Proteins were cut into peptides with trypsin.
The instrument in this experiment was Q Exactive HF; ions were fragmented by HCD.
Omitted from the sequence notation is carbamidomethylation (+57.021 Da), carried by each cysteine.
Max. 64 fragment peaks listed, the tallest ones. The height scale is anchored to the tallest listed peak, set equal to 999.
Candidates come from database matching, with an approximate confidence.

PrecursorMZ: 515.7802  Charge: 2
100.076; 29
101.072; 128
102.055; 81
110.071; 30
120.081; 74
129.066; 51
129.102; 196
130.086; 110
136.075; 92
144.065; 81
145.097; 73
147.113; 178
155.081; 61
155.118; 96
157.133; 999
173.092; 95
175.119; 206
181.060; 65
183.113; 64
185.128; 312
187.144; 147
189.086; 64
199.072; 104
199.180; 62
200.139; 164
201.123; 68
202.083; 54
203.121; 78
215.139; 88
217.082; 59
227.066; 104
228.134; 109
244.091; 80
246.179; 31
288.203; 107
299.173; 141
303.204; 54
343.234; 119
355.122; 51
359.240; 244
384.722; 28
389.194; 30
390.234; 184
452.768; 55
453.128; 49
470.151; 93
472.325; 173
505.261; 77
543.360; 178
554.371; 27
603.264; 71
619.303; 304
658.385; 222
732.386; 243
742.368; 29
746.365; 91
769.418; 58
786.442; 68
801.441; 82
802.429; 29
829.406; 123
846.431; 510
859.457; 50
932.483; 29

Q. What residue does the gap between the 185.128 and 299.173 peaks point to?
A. For a gap of 114.045, the match is asparagine (N), with residue mass 114.043.

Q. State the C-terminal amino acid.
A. Lysine, written K.

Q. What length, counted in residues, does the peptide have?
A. Number of residues: 10.

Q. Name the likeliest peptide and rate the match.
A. ALNLNDSGVK
How sure: high

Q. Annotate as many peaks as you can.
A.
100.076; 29 ?
101.072; 128 ?
102.055; 81 ?
110.071; 30 ?
120.081; 74 ?
129.066; 51 ?
129.102; 196 y(1)-H2O
130.086; 110 y(1)-NH3
136.075; 92 ?
144.065; 81 ?
145.097; 73 ?
147.113; 178 y(1)
155.081; 61 ?
155.118; 96 ?
157.133; 999 a(2)
173.092; 95 ?
175.119; 206 ?
181.060; 65 ?
183.113; 64 ?
185.128; 312 b(2)
187.144; 147 ?
189.086; 64 ?
199.072; 104 ?
199.180; 62 ?
200.139; 164 LN-CO internal
201.123; 68 ?
202.083; 54 ?
203.121; 78 ?
215.139; 88 ?
217.082; 59 ?
227.066; 104 ?
228.134; 109 LN internal
244.091; 80 ?
246.179; 31 y(2)
288.203; 107 ?
299.173; 141 b(3)
303.204; 54 y(3)
343.234; 119 ?
355.122; 51 ?
359.240; 244 ?
384.722; 28 ?
389.194; 30 ?
390.234; 184 y(4)
452.768; 55 ?
453.128; 49 ?
470.151; 93 ?
472.325; 173 ?
505.261; 77 y(5)
543.360; 178 ?
554.371; 27 ?
603.264; 71 ?
619.303; 304 y(6)
658.385; 222 ?
732.386; 243 y(7)
742.368; 29 ?
746.365; 91 ?
769.418; 58 ?
786.442; 68 ?
801.441; 82 ?
802.429; 29 ?
829.406; 123 y(8)-NH3
846.431; 510 y(8)
859.457; 50 ?
932.483; 29 ?

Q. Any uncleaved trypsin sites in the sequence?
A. No site was missed.

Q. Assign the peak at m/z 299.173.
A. The ion observed at m/z 299.173 is b(3). It represents the first 3 residues (ALN), charge 1+.

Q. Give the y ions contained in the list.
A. y1, y2, y3, y4, y5, y6, y7 and y8.

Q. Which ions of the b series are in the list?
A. b2 and b3.